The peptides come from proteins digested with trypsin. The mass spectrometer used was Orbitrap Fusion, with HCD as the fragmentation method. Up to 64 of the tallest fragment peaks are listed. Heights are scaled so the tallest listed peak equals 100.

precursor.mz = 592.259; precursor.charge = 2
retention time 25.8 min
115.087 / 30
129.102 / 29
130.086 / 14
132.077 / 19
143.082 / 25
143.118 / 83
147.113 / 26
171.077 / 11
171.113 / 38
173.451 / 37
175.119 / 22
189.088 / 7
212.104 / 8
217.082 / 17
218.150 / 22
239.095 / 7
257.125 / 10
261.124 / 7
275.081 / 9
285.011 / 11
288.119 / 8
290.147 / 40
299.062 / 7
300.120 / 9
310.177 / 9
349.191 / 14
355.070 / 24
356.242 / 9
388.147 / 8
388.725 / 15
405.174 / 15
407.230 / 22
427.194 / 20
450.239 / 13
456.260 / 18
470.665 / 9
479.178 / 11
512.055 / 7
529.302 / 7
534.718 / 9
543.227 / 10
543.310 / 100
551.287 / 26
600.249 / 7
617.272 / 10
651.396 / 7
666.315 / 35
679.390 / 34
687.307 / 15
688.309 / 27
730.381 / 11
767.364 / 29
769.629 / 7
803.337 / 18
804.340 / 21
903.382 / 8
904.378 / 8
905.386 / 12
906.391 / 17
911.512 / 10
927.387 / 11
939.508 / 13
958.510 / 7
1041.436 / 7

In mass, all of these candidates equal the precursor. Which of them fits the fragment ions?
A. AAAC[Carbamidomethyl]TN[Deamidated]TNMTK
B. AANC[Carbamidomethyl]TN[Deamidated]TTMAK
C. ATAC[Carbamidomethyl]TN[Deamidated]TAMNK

B = AANC[Carbamidomethyl]TN[Deamidated]TTMAK. The b and y ion matches total 3 for A, 11 for B and 1 for C.

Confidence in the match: firm
Fragment matches: 115.087 a(2), 129.102 y(1)-H2O, 130.086 y(1)-NH3, 143.082 b(2), 147.113 y(1), 218.150 y(2), 257.125 b(3), 349.191 y(3), 450.239 y(4), 551.287 y(5), 666.315 y(6), 767.364 y(7), 927.387 y(8), 1041.436 y(9)